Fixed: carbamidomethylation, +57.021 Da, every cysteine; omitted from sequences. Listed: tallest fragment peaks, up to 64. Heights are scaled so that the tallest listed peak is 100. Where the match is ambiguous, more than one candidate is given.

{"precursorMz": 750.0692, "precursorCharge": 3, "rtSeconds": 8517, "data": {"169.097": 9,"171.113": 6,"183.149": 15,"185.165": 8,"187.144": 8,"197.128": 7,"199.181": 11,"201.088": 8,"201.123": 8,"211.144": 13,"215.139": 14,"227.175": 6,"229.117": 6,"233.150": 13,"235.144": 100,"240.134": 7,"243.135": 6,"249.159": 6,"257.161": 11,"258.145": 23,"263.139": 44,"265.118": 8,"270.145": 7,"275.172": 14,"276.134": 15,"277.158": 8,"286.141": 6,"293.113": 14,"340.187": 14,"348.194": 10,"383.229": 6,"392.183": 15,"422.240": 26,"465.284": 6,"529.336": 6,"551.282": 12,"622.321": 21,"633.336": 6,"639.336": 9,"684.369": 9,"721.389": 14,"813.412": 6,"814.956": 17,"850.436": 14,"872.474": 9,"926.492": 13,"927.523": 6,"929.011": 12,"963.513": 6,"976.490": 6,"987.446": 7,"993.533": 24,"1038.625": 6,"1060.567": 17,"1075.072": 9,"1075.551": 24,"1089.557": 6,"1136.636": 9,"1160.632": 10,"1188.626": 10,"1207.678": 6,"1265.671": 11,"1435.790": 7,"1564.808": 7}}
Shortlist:
- VYELDGLRELPLEVAEFQK: almost certain
Modified residues: none
Elemental formula: C103H162N24O32
Monoisotopic mass: 2247.1787 Da
Mass error: +3.1 ppm
Share of listed intensity explained: 72%
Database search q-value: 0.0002
Measured neutral mass: 2247.186 Da
Residues the ladder does not order: G6-E9, Q18-K19
Matched peaks: 171.113 int(GL), 183.149 int(LP-CO), 201.088 int(AE), 201.123 int(LD-CO), 211.144 int(LP), 215.139 int(EL-CO), 229.117 int(LD), 235.144 a2, 243.135 int(EL), 257.161 y2-H2O, 258.145 y2-NH3, 263.139 b2, 265.118 int(YE-CO), 275.172 y2, 276.134 int(FQ), 286.141 int(LDG), 293.113 int(YE), 340.187 int(ELP), 392.183 b3, 422.240 y3, 551.282 y4, 622.321 y5, 639.336 int(PLEVAE), 721.389 y6, 814.956 y14^2, 850.436 y7, 872.474 y15^2, 929.011 y16^2, 963.513 y8, 993.533 y17^2, 1060.567 y9, 1075.072 y18^2, 1075.551 b9, 1160.632 a10, 1188.626 b10

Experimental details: Organisms in this study: Caenorhabditis elegans and Homo sapiens. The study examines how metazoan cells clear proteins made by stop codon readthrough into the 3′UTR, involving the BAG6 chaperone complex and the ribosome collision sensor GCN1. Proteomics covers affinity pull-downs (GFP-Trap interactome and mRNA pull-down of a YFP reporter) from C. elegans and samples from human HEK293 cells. Protease: trypsin. The instrument was Q Exactive HF, and the fragmentation method was HCD.